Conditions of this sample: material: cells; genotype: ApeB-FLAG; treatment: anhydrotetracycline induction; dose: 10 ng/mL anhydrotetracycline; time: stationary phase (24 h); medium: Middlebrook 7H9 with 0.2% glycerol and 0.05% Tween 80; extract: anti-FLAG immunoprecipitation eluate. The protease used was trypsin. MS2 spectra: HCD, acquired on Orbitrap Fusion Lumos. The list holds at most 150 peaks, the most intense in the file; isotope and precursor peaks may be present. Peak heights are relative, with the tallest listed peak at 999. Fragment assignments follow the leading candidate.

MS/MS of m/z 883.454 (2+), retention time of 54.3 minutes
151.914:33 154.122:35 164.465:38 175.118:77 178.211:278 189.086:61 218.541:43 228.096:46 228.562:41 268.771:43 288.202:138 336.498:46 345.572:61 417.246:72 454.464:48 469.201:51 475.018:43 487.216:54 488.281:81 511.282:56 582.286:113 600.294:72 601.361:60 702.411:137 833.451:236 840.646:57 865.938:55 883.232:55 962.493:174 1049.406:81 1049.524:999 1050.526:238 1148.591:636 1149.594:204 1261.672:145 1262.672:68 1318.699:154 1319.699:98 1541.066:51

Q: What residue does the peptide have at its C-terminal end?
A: That is arginine (R).

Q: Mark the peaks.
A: 175.118 is y1; 189.086 is b2; 288.202 is y2; 417.246 is y3; 487.216 is b6-H2O; 488.281 is y4; 600.294 is b7-H2O; 601.361 is y5; 702.411 is y6; 833.451 is y7; 962.493 is y8; 1049.524 is y9; 1050.526 is y9 isotope; 1148.591 is y10; 1149.594 is y10 isotope; 1261.672 is y11; 1262.672 is y11 isotope; 1318.699 is y12; 1319.699 is y12 isotope

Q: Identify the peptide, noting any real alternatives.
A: {"TSTGTGLVSEMTLAELR": "near certain, 99%"}

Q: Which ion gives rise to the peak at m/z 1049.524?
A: That peak, m/z 1049.524, is y9: the last 9 residues (SEMTLAELR), charge 1+.

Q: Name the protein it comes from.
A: Glycerophosphoryl diester phosphodiesterase (glpQ1, I7GFR9), residues 73 to 89.